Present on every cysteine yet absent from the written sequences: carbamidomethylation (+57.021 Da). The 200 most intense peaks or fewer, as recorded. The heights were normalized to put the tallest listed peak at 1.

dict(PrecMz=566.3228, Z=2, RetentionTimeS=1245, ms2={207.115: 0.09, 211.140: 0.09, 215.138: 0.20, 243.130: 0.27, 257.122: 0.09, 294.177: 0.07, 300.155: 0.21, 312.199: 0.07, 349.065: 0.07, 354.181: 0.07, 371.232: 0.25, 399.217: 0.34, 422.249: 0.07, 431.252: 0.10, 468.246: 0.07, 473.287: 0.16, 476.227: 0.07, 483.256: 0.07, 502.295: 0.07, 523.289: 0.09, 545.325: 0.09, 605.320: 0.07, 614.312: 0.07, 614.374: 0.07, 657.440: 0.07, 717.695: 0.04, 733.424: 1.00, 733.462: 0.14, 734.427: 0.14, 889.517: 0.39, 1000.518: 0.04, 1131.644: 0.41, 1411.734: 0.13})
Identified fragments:
- 523.29: y5
- 733.42: y7
- 889.52: y9
- 243.13: b2
- 300.16: b3
- 399.22: b4
- 215.14: a2
- 371.23: a4
- 1131.64: precursor
- 734.43: y7 13C
Call: LEGVPLTFAGK
P(correct): 90%
Competing matches: none
Modifications: none
Calculated mass: 1130.6336 Da
Error: -2.2 ppm
Backbone bonds with an ion: 4 of 10
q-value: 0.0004
Measured neutral mass: 1130.631 Da

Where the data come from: The digest was prepared with trypsin. Spectra were acquired on TripleTOF 5600.